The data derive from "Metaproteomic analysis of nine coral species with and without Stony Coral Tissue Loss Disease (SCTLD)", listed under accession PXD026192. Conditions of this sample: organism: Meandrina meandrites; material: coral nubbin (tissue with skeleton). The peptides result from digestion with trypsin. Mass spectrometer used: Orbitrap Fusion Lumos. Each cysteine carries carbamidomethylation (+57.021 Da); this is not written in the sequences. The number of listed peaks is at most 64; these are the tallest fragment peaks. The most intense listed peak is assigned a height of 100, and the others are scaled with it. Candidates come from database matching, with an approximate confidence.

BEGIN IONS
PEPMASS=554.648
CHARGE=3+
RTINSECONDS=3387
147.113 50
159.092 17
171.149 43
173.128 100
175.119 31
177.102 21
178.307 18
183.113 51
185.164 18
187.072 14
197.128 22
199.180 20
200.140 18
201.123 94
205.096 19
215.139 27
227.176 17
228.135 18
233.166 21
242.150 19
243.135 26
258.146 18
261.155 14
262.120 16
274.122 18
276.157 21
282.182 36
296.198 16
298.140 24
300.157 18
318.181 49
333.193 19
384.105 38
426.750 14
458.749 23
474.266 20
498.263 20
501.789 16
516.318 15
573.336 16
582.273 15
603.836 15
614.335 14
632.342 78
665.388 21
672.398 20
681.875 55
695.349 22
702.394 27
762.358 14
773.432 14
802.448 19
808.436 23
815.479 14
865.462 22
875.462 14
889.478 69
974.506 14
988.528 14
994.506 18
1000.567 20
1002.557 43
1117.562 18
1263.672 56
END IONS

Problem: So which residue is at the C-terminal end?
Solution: That is lysine (K).

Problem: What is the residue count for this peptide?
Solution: Residue count: 15.

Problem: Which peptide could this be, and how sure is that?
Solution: VTVVGGFISHYLLEK
P(correct): 99%
Other contenders: none

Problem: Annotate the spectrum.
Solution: 147.113 (y1); 173.128 (a2); 177.102 (internal GF-CO); 183.113 (b2-H2O); 199.180 (internal LL-CO); 201.123 (b2); 205.096 (internal GF); 215.139 (internal LE-CO); 227.176 (internal LL); 243.135 (internal LE); 258.146 (y2-H2O); 262.120 (internal GGF); 276.157 (y2); 282.182 (b3-H2O); 318.181 (internal GFI); 333.193 (y5++); 501.789 (y8++); 603.836 (y10++); 632.342 (y11++); 665.388 (y5); 681.875 (y12++); 802.448 (y6); 889.478 (y7); 1002.557 (y8); 1263.672 (y11)

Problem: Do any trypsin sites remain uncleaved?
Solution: No, none.

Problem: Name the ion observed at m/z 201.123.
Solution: m/z 201.123 corresponds to b2, i.e. the first 2 residues (VT), charge 1+.